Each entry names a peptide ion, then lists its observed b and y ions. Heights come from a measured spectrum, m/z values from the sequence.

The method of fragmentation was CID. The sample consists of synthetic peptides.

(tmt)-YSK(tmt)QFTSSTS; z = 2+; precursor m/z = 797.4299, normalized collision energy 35
1. 393.234|12 (b1+)
2. 480.266|5 (b2+)
3. 482.209|3 (y5+)
4. 556.829|47 (b5++)
5. 607.353|76 (b6++)
6. 629.278|12 (y6+)
7. 650.869|56 (b7++)
8. 694.385|100 (b8++)
9. 744.909|96 (b9++)
10. 757.336|10 (y7+)
11. 837.523|8 (b3+)
12. 965.582|13 (b4+)
13. 1112.651|10 (b5+)
14. 1114.594|9 (y8+)
15. 1201.626|22 (y9+)
16. 1213.698|6 (b6+)
17. 1300.730|2 (b7+)
18. 1387.762|1 (b8+)

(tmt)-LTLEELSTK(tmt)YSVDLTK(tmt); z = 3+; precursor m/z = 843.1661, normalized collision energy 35
1. 343.254|10 (b1+)
2. 376.276|16 (y1+)
3. 444.302|8 (b2+)
4. 477.323|9 (y2+)
5. 527.803|2 (y7++)
6. 557.386|6 (b3+)
7. 590.407|48 (y3+)
8. 686.429|14 (b4+)
9. 705.434|21 (y4+)
10. 706.432|14 (y8++)
11. 737.450|30 (b9++)
12. 756.956|13 (y9++)
13. 800.472|22 (y10++)
14. 804.503|18 (y5+)
15. 815.471|44 (b5+)
16. 818.982|18 (b10++)
17. 857.014|15 (y11++)
18. 862.498|12 (b11++)
19. 891.535|20 (y6+)
20. 912.032|8 (b12++)
21. 921.535|17 (y12++)
22. 928.555|13 (b6+)
23. 969.545|100 (b13++)
24. 986.056|15 (y13++)
25. 1015.587|8 (b7+)
26. 1026.087|8 (b14++)
27. 1042.598|13 (y14++)
28. 1054.598|23 (y7+)
29. 1076.611|9 (b15++)
30. 1093.122|40 (y15++)
31. 1116.635|2 (b8+)
32. 1411.856|1 (y8+)
33. 1599.936|1 (y10+)

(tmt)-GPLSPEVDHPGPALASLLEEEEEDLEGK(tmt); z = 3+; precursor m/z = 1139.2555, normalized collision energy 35
1. 376.276|6 (y1+)
2. 433.297|19 (y2+)
3. 460.250|2 (y6++)
4. 497.328|8 (b3+)
5. 562.340|9 (y3+)
6. 581.309|9 (b9++)
7. 584.361|28 (b4+)
8. 629.835|3 (b10++)
9. 658.346|7 (b11++)
10. 675.424|33 (y4+)
11. 706.872|5 (b12++)
12. 742.391|11 (b13++)
13. 790.451|21 (y5+)
14. 798.933|28 (b14++)
15. 810.456|15 (b6+)
16. 834.451|19 (b15++)
17. 874.936|3 (y13++)
18. 877.967|15 (b16++)
19. 909.524|12 (b7+)
20. 910.454|8 (y14++)
21. 919.493|15 (y6+)
22. 934.509|10 (b17++)
23. 966.996|2 (y15++)
24. 991.051|28 (b18++)
25. 1024.551|84 (b8+)
26. 1048.536|23 (y7+)
27. 1051.041|6 (y17++)
28. 1055.573|22 (b19++)
29. 1079.552|12 (y18++)
30. 1120.094|16 (b20++)
31. 1128.078|29 (y19++)
32. 1161.610|100 (b9+)
33. 1177.579|18 (y8+)
34. 1184.615|17 (b21++)
35. 1196.608|12 (y20++)
36. 1249.137|14 (b22++)
37. 1254.121|3 (y21++)
38. 1258.663|2 (b10+)
39. 1303.655|7 (y22++)
40. 1306.621|24 (y9+)
41. 1313.658|6 (b23++)
42. 1315.684|6 (b11+)
43. 1371.171|34 (b24++)
44. 1416.703|11 (y24++)
45. 1427.713|9 (b25++)
46. 1435.664|30 (y10+)
47. 1460.219|5 (y25++)
48. 1483.774|3 (b13+)
49. 1492.235|21 (b26++)
50. 1520.745|5 (b27++)
51. 1548.748|29 (y11+)
52. 1565.287|9 (y27++)
53. 1596.858|2 (b14+)
54. 1661.832|13 (y12+)
55. 1667.895|2 (b15+)
56. 1748.864|18 (y13+)
57. 1819.901|15 (y14+)
58. 1932.985|8 (y15+)

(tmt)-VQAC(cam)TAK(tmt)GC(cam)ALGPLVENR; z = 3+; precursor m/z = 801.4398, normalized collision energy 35
1. 289.162|26 (y2+)
2. 329.239|22 (b1+)
3. 418.204|9 (y3+)
4. 457.297|21 (b2+)
5. 484.780|2 (y9++)
6. 517.273|7 (y4+)
7. 528.334|10 (b3+)
8. 593.306|3 (y11++)
9. 609.357|40 (b7++)
10. 630.357|2 (y5+)
11. 637.868|12 (b8++)
12. 688.365|12 (b4+)
13. 717.884|48 (b9++)
14. 727.410|24 (y6+)
15. 753.402|52 (b10++)
16. 771.935|33 (y12++)
17. 784.431|67 (y7+)
18. 789.413|21 (b5+)
19. 807.453|9 (y13++)
20. 809.944|26 (b11++)
21. 838.455|72 (b12++)
22. 857.977|9 (y14++)
23. 860.450|12 (b6+)
24. 886.981|9 (b13++)
25. 897.515|22 (y8+)
26. 937.993|22 (y15++)
27. 943.523|45 (b14++)
28. 968.552|14 (y9+)
29. 973.511|33 (y16++)
30. 993.057|43 (b15++)
31. 1037.540|69 (y17++)
32. 1057.579|100 (b16++)
33. 1114.600|50 (b17++)
34. 1128.583|7 (y10+)
35. 1185.604|24 (y11+)
36. 1217.708|3 (b7+)
37. 1274.729|2 (b8+)
38. 1542.862|2 (y12+)
39. 1618.881|2 (b11+)
40. 1675.902|2 (b12+)

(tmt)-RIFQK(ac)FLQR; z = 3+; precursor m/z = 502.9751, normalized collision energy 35
1. 175.119|21 (y1+)
2. 193.639|5 (b1++)
3. 250.181|1 (b2++)
4. 282.169|2 (y4++)
5. 303.178|10 (y2+)
6. 323.716|5 (b3++)
7. 367.221|4 (y5++)
8. 386.271|5 (b1+)
9. 387.745|9 (b4++)
10. 416.262|24 (y3+)
11. 431.251|3 (y6++)
12. 472.798|45 (b5++)
13. 546.332|97 (b6++)
14. 563.330|50 (y4+)
15. 602.874|88 (b7++)
16. 646.424|6 (b3+)
17. 666.903|100 (b8++)
18. 733.436|22 (y5+)
19. 774.482|18 (b4+)
20. 861.494|5 (y6+)
21. 944.588|3 (b5+)
22. 1008.562|1 (y7+)
23. 1091.656|2 (b6+)
24. 1204.740|3 (b7+)

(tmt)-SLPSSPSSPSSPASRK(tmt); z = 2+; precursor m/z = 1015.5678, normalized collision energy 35
1. 317.202|15 (b1+)
2. 376.276|4 (y1+)
3. 430.286|40 (b2+)
4. 527.339|1 (b3+)
5. 529.811|1 (y8++)
6. 532.377|1 (y2+)
7. 573.327|2 (y9++)
8. 614.371|10 (b4+)
9. 619.409|3 (y3+)
10. 665.370|10 (y11++)
11. 690.446|3 (y4+)
12. 701.403|23 (b5+)
13. 708.886|7 (y12++)
14. 752.402|1 (y13++)
15. 787.499|18 (y5+)
16. 798.456|1 (b6+)
17. 800.928|57 (y14++)
18. 827.934|8 (b15++)
19. 857.470|22 (y15++)
20. 874.531|7 (y6+)
21. 885.488|7 (b7+)
22. 961.563|68 (y7+)
23. 972.520|22 (b8+)
24. 1058.616|29 (y8+)
25. 1145.648|8 (y9+)
26. 1156.605|4 (b10+)
27. 1232.680|2 (y10+)
28. 1243.637|9 (b11+)
29. 1329.732|59 (y11+)
30. 1411.727|1 (b13+)
31. 1416.764|10 (y12+)
32. 1498.759|1 (b14+)
33. 1503.797|5 (y13+)
34. 1600.849|100 (y14+)
35. 1654.860|8 (b15+)
36. 1713.933|9 (y15+)